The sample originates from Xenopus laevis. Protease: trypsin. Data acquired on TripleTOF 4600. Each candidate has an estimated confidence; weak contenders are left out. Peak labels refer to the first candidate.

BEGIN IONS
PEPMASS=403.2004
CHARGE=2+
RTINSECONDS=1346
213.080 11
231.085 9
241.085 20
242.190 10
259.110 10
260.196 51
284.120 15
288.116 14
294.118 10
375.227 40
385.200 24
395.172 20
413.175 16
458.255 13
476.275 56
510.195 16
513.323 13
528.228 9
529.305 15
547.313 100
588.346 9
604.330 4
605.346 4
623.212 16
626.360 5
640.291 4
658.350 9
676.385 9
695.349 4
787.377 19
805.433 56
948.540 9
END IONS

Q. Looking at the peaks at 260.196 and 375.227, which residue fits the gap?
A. The gap is 115.031, which matches aspartate (D), residue mass 115.027.

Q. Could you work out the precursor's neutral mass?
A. Multiplying (m/z − 1.00728) by 2 gives a neutral mass of 804.386 Da.

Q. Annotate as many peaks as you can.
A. y2 at 260.20, y3 at 375.23, y4 at 476.28, y5 at 547.31, y4-H2O at 458.26, y5-H2O at 529.31, y6-H2O at 658.35, b2-H2O at 241.09, b4-H2O at 413.18

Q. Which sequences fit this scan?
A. EEATDLK (confident, 98%)

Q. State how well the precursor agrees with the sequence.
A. The calculated m/z comes out at 403.2005, for an error of -0.3 ppm.

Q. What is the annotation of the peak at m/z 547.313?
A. The ion at m/z 547.313 is y5, corresponding to the last 5 residues (ATDLK), charge 1+.

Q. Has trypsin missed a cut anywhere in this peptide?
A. It has none.